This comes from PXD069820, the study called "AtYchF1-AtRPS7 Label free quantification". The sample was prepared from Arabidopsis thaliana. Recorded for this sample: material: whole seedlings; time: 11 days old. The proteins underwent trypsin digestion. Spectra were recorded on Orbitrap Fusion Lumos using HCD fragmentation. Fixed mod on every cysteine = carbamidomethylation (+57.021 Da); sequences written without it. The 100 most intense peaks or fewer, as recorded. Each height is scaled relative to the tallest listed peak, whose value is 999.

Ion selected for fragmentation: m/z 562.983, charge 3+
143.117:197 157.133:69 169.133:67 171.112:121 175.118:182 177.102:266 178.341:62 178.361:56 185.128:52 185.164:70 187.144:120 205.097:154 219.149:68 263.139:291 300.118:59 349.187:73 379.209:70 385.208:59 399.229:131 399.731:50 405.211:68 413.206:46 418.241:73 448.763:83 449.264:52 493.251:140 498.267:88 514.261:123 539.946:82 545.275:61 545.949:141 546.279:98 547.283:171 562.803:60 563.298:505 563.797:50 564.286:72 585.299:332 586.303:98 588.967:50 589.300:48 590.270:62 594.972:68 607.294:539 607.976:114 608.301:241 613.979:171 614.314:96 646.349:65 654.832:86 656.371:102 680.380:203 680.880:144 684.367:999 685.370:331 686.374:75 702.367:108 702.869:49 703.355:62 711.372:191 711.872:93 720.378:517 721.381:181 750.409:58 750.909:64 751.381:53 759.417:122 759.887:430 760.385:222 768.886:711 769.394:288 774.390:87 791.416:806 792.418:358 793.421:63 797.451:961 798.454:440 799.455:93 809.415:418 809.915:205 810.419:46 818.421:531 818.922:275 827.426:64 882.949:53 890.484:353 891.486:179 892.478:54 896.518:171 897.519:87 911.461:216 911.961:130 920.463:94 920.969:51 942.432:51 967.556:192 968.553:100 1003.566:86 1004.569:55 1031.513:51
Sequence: RIEDAVLVALNNGFR
Estimated confidence: 99%
Mods: none; Formula: C74H123N23O22; Monoisotopic mass: 1685.9213 Da; Backbone bonds with an ion: 10 of 14; Measured neutral mass: 1685.927 Da; Stretches of unproven order: R1-D4, G13-F14
Peaks accounted for: 143.12 is internal-AV-CO | 157.13 is internal-AL-CO | 171.11 is internal-AV | 175.12 is y1+ | 177.10 is internal-GF-CO | 185.13 is internal-AL | 205.10 is internal-GF | 379.21 is y3+ | 448.76 is b8++ | 449.26 is b8++ isotope | 493.25 is y4+ | 514.26 is b4+ | 585.30 is b5+ | 586.30 is b5+ isotope | 590.27 is y5-NH3+ | 607.29 is y5+ | 608.30 is y5+ isotope | 646.35 is b12-NH3++ | 656.37 is a6+ | 684.37 is b6+ | 685.37 is b6+ isotope | 686.37 is b6+ 2nd isotope | 703.36 is y6-NH3+ | 720.38 is y6+ | 721.38 is y6+ isotope | 774.39 is y7-NH3+ | 791.42 is y7+ | 792.42 is y7+ isotope | 793.42 is y7+ 2nd isotope | 797.45 is b7+ | 798.45 is b7+ isotope | 799.46 is b7+ 2nd isotope | 890.48 is y8+ | 891.49 is y8+ isotope | 896.52 is b8+ | 897.52 is b8+ isotope | 967.56 is b9+ | 968.55 is b9+ isotope | 1003.57 is y9+ | 1004.57 is y9+ isotope